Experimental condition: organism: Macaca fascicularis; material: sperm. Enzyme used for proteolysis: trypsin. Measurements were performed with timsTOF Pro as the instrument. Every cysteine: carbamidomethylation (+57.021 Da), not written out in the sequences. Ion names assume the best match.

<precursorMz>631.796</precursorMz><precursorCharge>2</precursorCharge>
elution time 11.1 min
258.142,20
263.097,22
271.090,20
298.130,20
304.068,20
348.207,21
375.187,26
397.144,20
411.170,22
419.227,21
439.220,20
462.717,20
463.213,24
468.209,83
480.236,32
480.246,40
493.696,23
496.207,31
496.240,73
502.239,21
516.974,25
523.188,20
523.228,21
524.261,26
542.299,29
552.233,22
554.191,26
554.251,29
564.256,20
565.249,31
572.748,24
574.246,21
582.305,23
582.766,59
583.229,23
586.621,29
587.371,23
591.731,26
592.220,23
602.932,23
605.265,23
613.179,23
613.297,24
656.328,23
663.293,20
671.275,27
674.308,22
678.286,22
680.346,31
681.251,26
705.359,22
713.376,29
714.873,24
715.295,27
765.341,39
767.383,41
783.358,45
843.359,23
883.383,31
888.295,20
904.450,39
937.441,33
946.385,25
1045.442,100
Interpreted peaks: 480.246 y_4, 680.346 y_6, 767.383 y_7, 904.450 y_8, 496.240 y_9²⁺, 496.207 b_5, 583.229 b_6, 783.358 b_8, 1045.442 b_10, 523.228 b_10²⁺, 463.213 y_4-NH3, 375.187 y_7-H2O²⁺, 765.341 b_8-H2O, 397.144 int GDSH
Top candidate: VGDSHSSIFDAK [70%]; alternatively none of these [30%]
Observed mass: 1261.577 Da